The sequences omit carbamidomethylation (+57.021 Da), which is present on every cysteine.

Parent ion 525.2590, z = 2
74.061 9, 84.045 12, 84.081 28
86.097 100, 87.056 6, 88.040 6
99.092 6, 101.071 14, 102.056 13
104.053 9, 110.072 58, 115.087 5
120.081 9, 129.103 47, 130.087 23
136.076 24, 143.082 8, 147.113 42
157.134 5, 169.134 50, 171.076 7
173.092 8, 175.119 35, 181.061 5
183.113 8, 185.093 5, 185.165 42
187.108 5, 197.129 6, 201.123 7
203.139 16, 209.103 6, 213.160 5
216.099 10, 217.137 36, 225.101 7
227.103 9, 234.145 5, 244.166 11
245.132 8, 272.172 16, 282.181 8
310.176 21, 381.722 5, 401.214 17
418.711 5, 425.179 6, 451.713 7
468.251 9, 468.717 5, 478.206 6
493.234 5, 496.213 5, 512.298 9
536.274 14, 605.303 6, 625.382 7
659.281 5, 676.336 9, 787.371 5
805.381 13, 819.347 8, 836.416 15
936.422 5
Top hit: LMEAHSAYK 99%
Modified residues: none
Formula: C46H72N12O14S
Precursor mass error: +2.2 ppm
Share of listed intensity explained: 51%
Bonds covered: 6 of 8
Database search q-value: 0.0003
From protein: S5 DRBM domain-containing protein (sel-1, G5EFG0)
Observed mass: 1048.503 Da
Interpreted peaks: 147.113 is y1 | 310.176 is y2 | 605.303 is y5 | 676.336 is y6 | 805.381 is y7 | 936.422 is y8 | 468.717 is y8(2+) | 245.132 is b2 | 129.103 is y1-18 | 130.087 is y1-17 | 787.371 is y7-18 | 217.137 is a2 | 209.103 is int. AH | 425.179 is int. EAHS | 84.045 is imm. E-18 | 84.081 is imm. K-17 | 86.097 is imm. L/I | 102.056 is imm. E | 104.053 is imm. M | 110.072 is imm. H | 136.076 is imm. Y

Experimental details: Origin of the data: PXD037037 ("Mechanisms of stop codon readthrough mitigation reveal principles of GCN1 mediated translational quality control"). The study covers Caenorhabditis elegans and Homo sapiens. Proteolysis was carried out with trypsin. Instrument: Q Exactive HF (fragmentation by HCD).